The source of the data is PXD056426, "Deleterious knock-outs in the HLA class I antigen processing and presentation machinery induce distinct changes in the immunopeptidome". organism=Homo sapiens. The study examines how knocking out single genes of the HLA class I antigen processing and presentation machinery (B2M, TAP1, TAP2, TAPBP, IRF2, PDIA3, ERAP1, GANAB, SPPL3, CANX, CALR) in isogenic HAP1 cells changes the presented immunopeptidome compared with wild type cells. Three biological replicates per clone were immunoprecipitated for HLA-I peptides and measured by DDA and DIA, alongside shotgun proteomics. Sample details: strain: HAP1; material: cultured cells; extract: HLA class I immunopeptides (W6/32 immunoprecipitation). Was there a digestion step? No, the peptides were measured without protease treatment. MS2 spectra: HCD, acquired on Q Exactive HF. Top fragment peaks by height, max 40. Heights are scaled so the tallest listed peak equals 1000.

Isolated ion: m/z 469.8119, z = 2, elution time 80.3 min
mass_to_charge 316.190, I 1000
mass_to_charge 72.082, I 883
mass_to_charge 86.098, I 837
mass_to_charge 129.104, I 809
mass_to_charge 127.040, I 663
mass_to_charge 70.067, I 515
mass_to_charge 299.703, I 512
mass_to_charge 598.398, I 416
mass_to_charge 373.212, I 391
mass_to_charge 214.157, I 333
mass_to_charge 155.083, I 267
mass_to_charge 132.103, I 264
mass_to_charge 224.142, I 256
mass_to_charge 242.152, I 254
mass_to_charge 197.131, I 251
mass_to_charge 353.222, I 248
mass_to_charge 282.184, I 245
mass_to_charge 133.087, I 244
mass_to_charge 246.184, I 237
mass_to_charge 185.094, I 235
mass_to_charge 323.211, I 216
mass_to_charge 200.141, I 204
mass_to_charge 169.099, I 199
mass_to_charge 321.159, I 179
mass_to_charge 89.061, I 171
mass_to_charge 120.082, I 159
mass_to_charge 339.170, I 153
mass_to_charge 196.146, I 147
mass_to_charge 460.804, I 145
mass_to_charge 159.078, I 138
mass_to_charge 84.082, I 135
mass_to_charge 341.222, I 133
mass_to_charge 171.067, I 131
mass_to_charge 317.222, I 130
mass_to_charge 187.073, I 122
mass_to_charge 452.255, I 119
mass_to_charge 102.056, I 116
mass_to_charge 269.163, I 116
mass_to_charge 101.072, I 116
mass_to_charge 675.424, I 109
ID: QLVPALAKV - confident
Mods: none | Elemental formula: C44H79N11O11 | Calculated monoisotopic mass: 937.5961 Da | Error: +14.0 ppm | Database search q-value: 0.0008 | Protein's organism: Homo sapiens | Measured neutral mass: 937.609 Da
Explained peaks: 70.07 immonium P | 72.08 immonium V | 84.08 immonium K-NH3 | 86.10 immonium L/I | 101.07 a1 | 169.10 PA internal | 197.13 VP internal | 200.14 AK internal | 214.16 a2 | 224.14 b2-H2O | 242.15 b2 | 246.18 y2 | 282.18 PAL internal | 299.70 y6++ | 317.22 y3 | 323.21 b3-H2O | 341.22 b3 | 353.22 PALA internal | 460.80 precursor-H2O++ | 598.40 y6 | 675.42 b7-H2O